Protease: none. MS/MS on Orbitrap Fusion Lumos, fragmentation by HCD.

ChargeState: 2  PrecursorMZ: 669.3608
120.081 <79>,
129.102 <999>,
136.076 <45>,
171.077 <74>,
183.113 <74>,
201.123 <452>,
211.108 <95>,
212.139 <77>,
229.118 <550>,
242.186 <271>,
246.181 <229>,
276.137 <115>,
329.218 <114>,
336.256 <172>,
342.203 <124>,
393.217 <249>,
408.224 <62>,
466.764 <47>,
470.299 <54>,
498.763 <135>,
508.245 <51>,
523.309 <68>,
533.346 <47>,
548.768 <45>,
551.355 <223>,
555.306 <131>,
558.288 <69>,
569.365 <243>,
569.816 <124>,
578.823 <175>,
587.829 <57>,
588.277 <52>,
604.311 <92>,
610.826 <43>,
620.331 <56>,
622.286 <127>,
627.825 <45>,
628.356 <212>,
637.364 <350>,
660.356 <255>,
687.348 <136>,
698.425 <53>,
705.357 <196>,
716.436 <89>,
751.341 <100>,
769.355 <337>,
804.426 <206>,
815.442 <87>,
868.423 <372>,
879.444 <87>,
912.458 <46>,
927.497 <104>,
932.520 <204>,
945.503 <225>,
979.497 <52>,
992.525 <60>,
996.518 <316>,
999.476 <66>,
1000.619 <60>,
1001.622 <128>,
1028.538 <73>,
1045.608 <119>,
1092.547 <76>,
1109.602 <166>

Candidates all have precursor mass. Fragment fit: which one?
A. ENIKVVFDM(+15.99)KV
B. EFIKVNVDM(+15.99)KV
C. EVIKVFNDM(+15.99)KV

C

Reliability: firm
What each peak is: 246.181 -> y2, 393.217 -> y3, 508.245 -> y4, 622.286 -> y5, 769.355 -> y6, 868.423 -> y7, 996.518 -> y8, 498.763 -> y8^2, 1109.602 -> y9, 555.306 -> y9^2, 229.118 -> b2, 342.203 -> b3, 470.299 -> b4, 569.365 -> b5, 716.436 -> b6, 945.503 -> b8, 1092.547 -> b9, 610.826 -> b10^2, 329.218 -> y3-CH4SO, 558.288 -> y5-CH4SO, 705.357 -> y6-CH4SO, 751.341 -> y6-H2O, 804.426 -> y7-CH4SO, 932.520 -> y8-CH4SO, 979.497 -> y8-NH3, 466.764 -> y8-CH4SO^2, 1045.608 -> y9-CH4SO, 523.309 -> y9-CH4SO^2, 211.108 -> b2-H2O, 551.355 -> b5-H2O, 698.425 -> b6-H2O, 927.497 -> b8-H2O, 1028.538 -> b9-CH4SO, 201.123 -> a2, 637.364 -> p-CH4SO^2, 660.356 -> p-H2O^2, 242.186 -> int IK, 276.137 -> int M(+15.99)K, 120.081 -> imm F